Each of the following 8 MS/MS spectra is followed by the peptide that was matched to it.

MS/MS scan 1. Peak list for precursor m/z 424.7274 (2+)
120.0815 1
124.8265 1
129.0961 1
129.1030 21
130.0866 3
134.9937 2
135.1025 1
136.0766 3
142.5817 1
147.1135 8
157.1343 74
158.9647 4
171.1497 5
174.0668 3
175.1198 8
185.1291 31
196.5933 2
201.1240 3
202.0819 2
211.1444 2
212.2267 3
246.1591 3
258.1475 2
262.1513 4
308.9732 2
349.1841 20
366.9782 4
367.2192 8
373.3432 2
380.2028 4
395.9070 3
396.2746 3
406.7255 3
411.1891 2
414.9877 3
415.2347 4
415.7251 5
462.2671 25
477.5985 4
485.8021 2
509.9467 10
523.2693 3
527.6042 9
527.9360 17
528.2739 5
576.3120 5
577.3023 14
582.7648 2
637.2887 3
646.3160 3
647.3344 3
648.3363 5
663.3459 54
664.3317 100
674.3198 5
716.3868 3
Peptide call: ALSN[+0.9840]LSSR
Match probability: 99%
Residues whose order the peaks leave open: A1-L2
Marked peaks: 664.33 [y6] | 157.13 [a2] | 185.13 [b2] | 462.27 [y4] | 349.18 [y3] | 577.30 [y5] | 175.12 [y1] | 415.73 [precursor-H2O++] | 262.15 [y2] | 380.20 [y7-H2O++] | 201.12 [internal-LS] | 646.32 [y6-H2O]

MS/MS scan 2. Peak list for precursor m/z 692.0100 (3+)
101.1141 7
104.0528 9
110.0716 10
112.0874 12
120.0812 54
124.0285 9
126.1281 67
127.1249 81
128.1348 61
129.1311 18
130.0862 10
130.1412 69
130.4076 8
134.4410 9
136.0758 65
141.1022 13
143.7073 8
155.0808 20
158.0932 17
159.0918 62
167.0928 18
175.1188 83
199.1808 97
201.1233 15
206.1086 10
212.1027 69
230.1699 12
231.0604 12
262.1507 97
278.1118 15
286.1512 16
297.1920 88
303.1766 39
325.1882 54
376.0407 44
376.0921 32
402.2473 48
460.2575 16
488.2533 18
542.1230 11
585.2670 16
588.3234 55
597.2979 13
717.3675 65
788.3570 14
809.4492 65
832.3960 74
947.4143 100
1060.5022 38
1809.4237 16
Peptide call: IIPGGIYNADLN[+0.9840]DEWVQR
Match probability: 90%
Residues whose order the peaks leave open: I1-D10
Marked peaks: 947.41 [y7] | 199.18 [a2] | 175.12 [y1] | 832.40 [y6] | 212.10 [internal-PGG] | 717.37 [y5] | 136.08 [imm(Y)] | 159.09 [imm(W)] | 588.32 [y4] | 325.19 [internal-IPGG] | 402.25 [y3] | 303.18 [y2] | 1060.50 [y8] | 155.08 [internal-PG] | 488.25 [internal-PGGIY] | 158.09 [y1-NH3] | 286.15 [y2-NH3] | 278.11 [internal-YN] | 112.09 [imm(R-NH3)] | 231.06 [internal-N[+0.9840]D]

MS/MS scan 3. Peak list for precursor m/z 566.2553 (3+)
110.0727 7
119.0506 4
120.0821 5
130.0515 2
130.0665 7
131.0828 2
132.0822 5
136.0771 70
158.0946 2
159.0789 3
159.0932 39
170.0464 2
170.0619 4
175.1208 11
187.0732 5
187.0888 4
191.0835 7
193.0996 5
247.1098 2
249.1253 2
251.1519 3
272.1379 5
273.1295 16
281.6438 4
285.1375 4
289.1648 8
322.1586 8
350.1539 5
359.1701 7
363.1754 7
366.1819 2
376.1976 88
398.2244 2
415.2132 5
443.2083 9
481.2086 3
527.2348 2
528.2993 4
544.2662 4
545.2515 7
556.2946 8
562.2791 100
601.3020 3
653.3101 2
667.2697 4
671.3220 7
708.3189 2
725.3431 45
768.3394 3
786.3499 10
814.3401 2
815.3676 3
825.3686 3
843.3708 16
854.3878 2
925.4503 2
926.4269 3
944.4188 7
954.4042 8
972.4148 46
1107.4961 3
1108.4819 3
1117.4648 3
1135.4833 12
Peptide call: GTFHLDDGEYWSNR
Match probability: 99%
Residues whose order the peaks leave open: G1-T2, F3-H4
Marked peaks: 562.28 [y4] | 376.20 [y3] | 136.08 [imm(Y)] | 972.41 [b9] | 725.34 [y5] | 159.09 [imm(W)] | 843.37 [b8] | 273.13 [y4-NH3++] | 1135.48 [b10] | 175.12 [y1] | 786.35 [b7] | 443.21 [b4] | 556.29 [b5] | 954.40 [b9-H2O] | 289.16 [y2] | 322.16 [internal-YW-CO] | 671.32 [b6] | 944.42 [a9] | 359.17 [y3-NH3] | 545.25 [y4-NH3] | 110.07 [imm(H)] | 363.18 [y5++] | 350.15 [internal-YW] | 272.14 [y2-NH3] | 187.07 [internal-GE] | 120.08 [imm(F)] | 415.21 [a4] | 281.64 [y4++] | 528.30 [a5] | 285.14 [internal-FH] | 544.27 [y4-H2O] | 768.34 [b7-H2O] | 825.37 [b8-H2O] | 1117.46 [b10-H2O] | 481.21 [internal-HLDD] | 159.08 [b2] | 251.15 [internal-HL] | 653.31 [b6-H2O] | 158.09 [y1-NH3] | 708.32 [y5-NH3] | 398.22 [internal-FHL] | 131.08 [a2] | 854.39 [y6] | 366.18 [internal-HLD] | 249.13 [internal-TF]

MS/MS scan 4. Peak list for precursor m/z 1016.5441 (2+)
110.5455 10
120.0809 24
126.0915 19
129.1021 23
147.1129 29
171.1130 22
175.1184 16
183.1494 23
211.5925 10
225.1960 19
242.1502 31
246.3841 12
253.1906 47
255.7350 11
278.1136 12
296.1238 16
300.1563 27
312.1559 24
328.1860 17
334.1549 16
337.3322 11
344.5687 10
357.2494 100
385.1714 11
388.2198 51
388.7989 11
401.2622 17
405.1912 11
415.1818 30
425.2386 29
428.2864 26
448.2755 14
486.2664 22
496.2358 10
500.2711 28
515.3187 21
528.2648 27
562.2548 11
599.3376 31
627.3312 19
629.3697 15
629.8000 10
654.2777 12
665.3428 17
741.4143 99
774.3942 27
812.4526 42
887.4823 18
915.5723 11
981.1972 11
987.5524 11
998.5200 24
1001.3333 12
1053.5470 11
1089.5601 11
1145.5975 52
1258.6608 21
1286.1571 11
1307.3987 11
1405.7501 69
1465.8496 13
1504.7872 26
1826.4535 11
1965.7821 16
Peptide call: [+42.0106]-KEDLVFIFWAPESAPLK
Match probability: 90%
Not ruled out: K[+42.0106]EDLVFIFWAPESAPLK (prob. 5%)
These differ only in where the modification sits.
Residues whose order the peaks leave open: P11-E12, P15-L16
Marked peaks for the first candidate: 357.25 [y3] | 741.41 [y7] | 1405.75 [y12] | 1145.60 [y10] | 812.45 [y8] | 599.34 [a5] | 415.18 [b3] | 147.11 [y1] | 500.27 [a4] | 528.26 [b4] | 774.39 [b6] | 300.16 [b2] | 428.29 [y4] | 998.52 [y9] | 120.08 [imm(F)] | 129.10 [y1-H2O] | 171.11 [b1] | 515.32 [y5] | 627.33 [b5] | 887.48 [b7] | 328.19 [internal-DLV] | 334.15 [internal-FW] | 385.17 [internal-APES] | 405.19 [internal-FWA]

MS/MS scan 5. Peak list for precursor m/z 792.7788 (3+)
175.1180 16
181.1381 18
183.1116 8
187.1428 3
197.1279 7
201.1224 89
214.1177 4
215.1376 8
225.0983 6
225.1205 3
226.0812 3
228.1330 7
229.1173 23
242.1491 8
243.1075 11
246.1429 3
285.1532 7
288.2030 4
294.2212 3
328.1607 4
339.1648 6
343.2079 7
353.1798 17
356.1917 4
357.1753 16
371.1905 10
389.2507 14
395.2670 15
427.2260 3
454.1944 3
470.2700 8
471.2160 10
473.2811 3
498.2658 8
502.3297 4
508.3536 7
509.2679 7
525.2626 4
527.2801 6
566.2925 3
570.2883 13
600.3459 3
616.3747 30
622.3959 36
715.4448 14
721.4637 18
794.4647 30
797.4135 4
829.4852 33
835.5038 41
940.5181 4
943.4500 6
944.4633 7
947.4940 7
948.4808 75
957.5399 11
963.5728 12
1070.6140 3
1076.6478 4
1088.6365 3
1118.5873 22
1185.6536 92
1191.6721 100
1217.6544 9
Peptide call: [+42.0106]-PRNVPVITGSKDLQNVNITLR
Match probability: 98%
Residues whose order the peaks leave open: P1-K11
Marked peaks: 1191.67 [b11] | 1185.65 [y10] | 829.49 [y7] | 616.37 [y5] | 357.18 [internal-DLQ] | 175.12 [y1] | 389.25 [y3] | 715.44 [y6] | 957.54 [y8] | 471.22 [internal-DLQN] | 470.27 [y8-H2O++] | 356.19 [internal-LQN] | 502.33 [y4] | 328.16 [internal-NVN] | 940.52 [y8-NH3] | 288.20 [y2] | 246.14 [b4-H2O++] | 1070.61 [y9]

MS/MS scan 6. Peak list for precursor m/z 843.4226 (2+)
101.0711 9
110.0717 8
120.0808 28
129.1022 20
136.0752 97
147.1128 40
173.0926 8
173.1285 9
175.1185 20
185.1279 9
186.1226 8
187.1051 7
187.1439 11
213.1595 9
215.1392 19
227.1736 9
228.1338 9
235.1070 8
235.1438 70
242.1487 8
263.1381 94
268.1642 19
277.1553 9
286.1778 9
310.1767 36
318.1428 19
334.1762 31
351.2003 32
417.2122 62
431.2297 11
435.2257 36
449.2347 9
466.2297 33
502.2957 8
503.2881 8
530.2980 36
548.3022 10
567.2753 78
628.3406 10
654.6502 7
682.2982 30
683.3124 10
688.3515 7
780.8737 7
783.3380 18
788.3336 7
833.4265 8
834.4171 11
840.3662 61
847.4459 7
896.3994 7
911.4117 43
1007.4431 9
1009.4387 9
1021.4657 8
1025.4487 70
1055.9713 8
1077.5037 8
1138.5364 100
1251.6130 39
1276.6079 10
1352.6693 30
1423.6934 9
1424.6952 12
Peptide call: VYATILNAGTN[+0.9840]TDGFK
Match probability: 99%
Residues whose order the peaks leave open: V1-Y2, G14-F15
Marked peaks: 1138.54 [y11] | 136.08 [imm(Y)] | 263.14 [b2] | 567.28 [y5] | 1025.45 [y10] | 235.14 [a2] | 417.21 [b4-H2O] | 840.37 [y8] | 911.41 [y9] | 147.11 [y1] | 1251.61 [y12] | 530.30 [b5-H2O] | 435.23 [b4] | 466.23 [y4] | 351.20 [y3] | 334.18 [b3] | 682.30 [y6] | 1352.67 [y13] | 120.08 [imm(F)] | 129.10 [y1-H2O] | 268.16 [internal-ATI-H2O] | 215.14 [internal-TI] | 783.34 [y7] | 1424.70 [y14 isotope] | 187.14 [internal-TI-CO] | 834.42 [precursor-H2O++] | 548.30 [b5] | 1423.69 [y14] | 449.23 [internal-YATI] | 286.18 [internal-ATI] | 1007.44 [y10-H2O] | 277.16 [y2-NH3] | 227.17 [internal-IL] | 228.13 [internal-LN] | 173.09 [internal-AT] | 235.11 [internal-YA]

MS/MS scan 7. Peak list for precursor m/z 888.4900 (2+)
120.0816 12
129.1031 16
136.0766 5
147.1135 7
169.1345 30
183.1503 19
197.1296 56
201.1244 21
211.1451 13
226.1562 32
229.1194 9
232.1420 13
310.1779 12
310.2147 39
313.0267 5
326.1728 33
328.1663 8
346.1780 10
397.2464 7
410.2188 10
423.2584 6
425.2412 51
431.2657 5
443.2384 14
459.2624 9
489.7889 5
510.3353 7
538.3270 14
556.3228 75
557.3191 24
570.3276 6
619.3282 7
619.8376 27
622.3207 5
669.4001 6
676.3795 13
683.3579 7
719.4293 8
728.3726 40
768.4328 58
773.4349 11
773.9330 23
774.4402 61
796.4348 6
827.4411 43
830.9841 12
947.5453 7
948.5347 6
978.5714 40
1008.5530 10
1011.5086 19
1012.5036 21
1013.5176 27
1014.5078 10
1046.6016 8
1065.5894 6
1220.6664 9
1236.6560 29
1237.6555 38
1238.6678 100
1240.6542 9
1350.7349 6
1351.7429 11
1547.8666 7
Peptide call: DIPVLPKWVGDLPNGR
Match probability: 90%
Residues whose order the peaks leave open: P6-K7, G10-D11, P13-N14, G15-R16
Marked peaks: 1238.67 [y11] | 556.32 [y5] | 774.44 [y14++] | 197.13 [internal-PV] | 425.24 [b4] | 827.44 [y8] | 728.37 [y7] | 310.21 [internal-IPV] | 326.17 [b3] | 226.16 [internal-PK] | 169.13 [internal-PV-CO] | 1013.52 [y9] | 619.84 [y11++] | 201.12 [a2] | 183.15 [internal-IP-CO] | 538.33 [b5] | 443.24 [y4] | 211.15 [internal-IP] | 232.14 [y2] | 676.38 [y12++] | 830.98 [y15++] | 1351.74 [y12] | 1220.67 [b11] | 229.12 [b2] | 397.25 [a4] | 1547.87 [y14] | 683.36 [internal-PKWVGD]

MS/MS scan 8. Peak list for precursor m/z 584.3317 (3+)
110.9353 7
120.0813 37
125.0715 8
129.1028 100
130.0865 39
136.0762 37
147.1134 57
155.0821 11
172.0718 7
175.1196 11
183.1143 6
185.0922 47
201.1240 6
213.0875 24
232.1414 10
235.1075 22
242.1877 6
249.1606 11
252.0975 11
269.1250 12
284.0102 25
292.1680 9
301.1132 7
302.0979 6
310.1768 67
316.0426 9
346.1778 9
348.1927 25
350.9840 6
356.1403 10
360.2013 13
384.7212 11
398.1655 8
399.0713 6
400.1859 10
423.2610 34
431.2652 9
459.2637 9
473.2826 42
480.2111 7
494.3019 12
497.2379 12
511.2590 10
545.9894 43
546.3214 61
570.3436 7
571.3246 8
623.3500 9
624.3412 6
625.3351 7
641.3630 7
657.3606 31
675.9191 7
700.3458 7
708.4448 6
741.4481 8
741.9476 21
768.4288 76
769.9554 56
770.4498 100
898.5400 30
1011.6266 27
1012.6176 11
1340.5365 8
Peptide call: DPGNEVKLKLYALYK
Match probability: 99%
Residues whose order the peaks leave open: N4-K7
Marked peaks: 770.45 [y6] | 129.10 [y1-H2O] | 310.18 [y2] | 546.32 [y14+++ isotope] | 147.11 [y1] | 769.96 [y13++] | 185.09 [a2] | 545.99 [y14+++] | 130.09 [y1-NH3] | 136.08 [imm(Y)] | 423.26 [y3] | 657.36 [y5] | 898.54 [y7] | 1011.63 [y8] | 348.19 [internal-LYA] | 213.09 [b2] | 235.11 [internal-YA] | 494.30 [y4] | 269.13 [internal-PGN] | 497.24 [internal-PGNEV] | 155.08 [internal-PG] | 252.10 [b3-H2O] | 400.19 [internal-GNEV] | 511.26 [internal-YALY] | 292.17 [y2-H2O] | 398.17 [internal-PGNE] | 741.45 [y12++] | 301.11 [internal-GNE] | 625.34 [internal-PGNEVK] | 172.07 [internal-GN] | 242.19 [internal-KL]

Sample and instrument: Species of origin: Homo sapiens. Proteins were cut into peptides with trypsin. Note that fragmentation was by HCD.